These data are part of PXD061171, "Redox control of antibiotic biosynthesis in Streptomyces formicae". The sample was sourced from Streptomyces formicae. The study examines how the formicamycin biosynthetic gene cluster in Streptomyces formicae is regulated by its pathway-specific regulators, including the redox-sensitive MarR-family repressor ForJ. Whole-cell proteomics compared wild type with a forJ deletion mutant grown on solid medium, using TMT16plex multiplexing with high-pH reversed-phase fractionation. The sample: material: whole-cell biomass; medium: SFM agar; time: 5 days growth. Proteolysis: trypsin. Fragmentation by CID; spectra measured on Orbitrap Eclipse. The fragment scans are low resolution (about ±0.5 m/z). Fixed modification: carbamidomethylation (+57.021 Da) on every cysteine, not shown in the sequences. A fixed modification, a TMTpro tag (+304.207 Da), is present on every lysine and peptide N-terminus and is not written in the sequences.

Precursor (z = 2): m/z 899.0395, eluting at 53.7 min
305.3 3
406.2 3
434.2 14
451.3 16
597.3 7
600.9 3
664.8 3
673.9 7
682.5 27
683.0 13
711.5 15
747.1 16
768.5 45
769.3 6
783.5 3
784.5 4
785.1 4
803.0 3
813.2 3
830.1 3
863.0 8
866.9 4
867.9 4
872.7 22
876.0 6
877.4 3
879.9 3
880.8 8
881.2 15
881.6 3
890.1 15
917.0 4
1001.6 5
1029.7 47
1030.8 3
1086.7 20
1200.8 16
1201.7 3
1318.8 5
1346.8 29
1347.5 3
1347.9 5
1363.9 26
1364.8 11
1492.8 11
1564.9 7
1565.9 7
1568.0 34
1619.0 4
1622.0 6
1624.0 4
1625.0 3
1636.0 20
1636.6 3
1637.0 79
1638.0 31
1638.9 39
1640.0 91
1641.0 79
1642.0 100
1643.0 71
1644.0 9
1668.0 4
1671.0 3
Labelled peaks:
451.3  y1
711.5  y3
768.5  y4
1200.8  y5
600.9  y5²⁺
1363.9  y6
682.5  y6²⁺
434.2  b1
597.3  b2
1029.7  b3
1086.7  b4
1346.8  b6
406.2  a1
1001.6  a3
1318.8  a6
890.1  precursor-H2O²⁺
769.3  y4 isotope
1030.8  b3 isotope
1201.7  y5 isotope
1364.8  y6 isotope
Candidate sequences:
  EYKGPYK [high]
PTMs: only the fixed ones
Calculated monoisotopic mass: 1796.0654 Da
Bonds covered: 5 of 6
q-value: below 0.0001
Neutral mass: 1796.064 Da
Order not fixed by the main ion series: P5-Y6